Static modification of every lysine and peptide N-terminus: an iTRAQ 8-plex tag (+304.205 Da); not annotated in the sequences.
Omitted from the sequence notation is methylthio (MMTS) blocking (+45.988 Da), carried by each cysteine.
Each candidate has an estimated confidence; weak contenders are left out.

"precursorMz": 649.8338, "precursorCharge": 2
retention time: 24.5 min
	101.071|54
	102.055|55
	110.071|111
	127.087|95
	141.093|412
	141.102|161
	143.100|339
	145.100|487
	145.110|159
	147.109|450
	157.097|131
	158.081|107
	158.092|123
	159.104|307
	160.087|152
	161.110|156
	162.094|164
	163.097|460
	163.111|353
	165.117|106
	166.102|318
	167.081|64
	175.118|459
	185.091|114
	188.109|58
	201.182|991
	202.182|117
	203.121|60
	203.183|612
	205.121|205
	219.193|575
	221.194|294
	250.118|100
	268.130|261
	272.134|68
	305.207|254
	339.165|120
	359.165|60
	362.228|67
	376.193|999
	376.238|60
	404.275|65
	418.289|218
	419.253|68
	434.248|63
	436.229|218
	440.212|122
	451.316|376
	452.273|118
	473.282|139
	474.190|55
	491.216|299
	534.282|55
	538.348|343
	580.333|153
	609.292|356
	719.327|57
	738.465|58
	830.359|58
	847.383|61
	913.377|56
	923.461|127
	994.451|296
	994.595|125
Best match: FQVEN[+0.9840]SNR, 99%
Modifications: deamidation on N5
Formula: C48[13C]7H87N16[15N]O19
Theoretical neutral mass: 1297.6569 Da
Mass error: -3.0 ppm
Share of listed intensity explained: 22%
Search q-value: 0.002
Taxon: Bos taurus
Order not fixed by the main ion series: V3-E4, S6-N7
Fragment matches: 175.118 y1, 376.193 y3, 491.216 y4, 719.327 y6, 847.383 y7, 452.273 b1, 580.333 b2, 923.461 b5, 158.092 y1-NH3, 272.134 y2-NH3, 359.165 y3-NH3, 474.190 y4-NH3, 830.359 y7-NH3, 101.071 imm. Q, 102.055 imm. E, 305.207 whole tag

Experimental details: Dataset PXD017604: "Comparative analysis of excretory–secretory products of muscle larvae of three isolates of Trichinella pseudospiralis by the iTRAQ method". The sample derives from Trichinella pseudospiralis. Recorded for this sample: material: excretory-secretory products of muscle larvae; time: muscle larva stage; isolates mixed: USA, Australia, Russia (2 channels each). enzyme=trypsin. Note that the instrument was Q Exactive.